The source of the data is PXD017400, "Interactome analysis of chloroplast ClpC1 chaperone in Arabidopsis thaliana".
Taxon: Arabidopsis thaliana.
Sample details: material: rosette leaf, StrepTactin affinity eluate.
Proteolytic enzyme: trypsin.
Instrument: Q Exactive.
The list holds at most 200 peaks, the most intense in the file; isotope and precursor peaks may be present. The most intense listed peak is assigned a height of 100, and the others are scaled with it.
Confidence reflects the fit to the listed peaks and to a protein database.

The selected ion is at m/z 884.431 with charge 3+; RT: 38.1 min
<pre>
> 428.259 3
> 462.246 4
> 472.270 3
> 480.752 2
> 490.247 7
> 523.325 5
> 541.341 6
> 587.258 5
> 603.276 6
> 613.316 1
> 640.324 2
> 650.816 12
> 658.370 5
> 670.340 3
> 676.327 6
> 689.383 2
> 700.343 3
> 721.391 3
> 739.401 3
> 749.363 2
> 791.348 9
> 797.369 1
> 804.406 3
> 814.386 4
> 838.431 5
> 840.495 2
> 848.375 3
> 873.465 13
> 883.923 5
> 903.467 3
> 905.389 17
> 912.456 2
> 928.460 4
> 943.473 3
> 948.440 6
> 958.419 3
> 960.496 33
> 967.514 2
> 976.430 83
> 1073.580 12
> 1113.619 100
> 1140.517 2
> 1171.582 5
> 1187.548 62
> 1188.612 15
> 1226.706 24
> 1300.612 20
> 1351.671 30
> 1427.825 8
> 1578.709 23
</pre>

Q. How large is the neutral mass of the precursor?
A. 2650.271 Da, the result of (m/z minus 1.00728) times 3.

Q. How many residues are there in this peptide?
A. Number of residues: 24.

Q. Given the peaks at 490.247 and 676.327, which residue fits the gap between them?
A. Difference 186.080, in line with tryptophan (W) (residue mass 186.079).

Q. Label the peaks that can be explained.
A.
| m/z | ion |
|---|---|
| 462.246 | a4 |
| 480.752 | y9^2 |
| 490.247 | b4 |
| 650.816 | b12^2 |
| 658.370 | y5 |
| 676.327 | b5 |
| 791.348 | b6 |
| 838.431 | y15^2 |
| 848.375 | b7 |
| 873.465 | y8 |
| 905.389 | b8 |
| 943.473 | y9-NH3 |
| 948.440 | a9 |
| 958.419 | b9-H2O |
| 960.496 | y9 |
| 976.430 | b9 |
| 1073.580 | y10 |
| 1171.582 | y11-NH3 |
| 1187.548 | b22-NH3^2 |
| 1188.612 | y11 |
| 1300.612 | b12 |
| 1351.671 | y12 |
| 1578.709 | b14 |

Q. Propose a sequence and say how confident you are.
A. (pyro)-QLQHWDGGAPNLYDISGSAHFINK
Probability: 99%
Probably co-isolated: VLQSLIPIVDQSVVEK (2+, m/z 884.02): b5 541.341, y6 689.383, y10 1113.619, y11 1226.706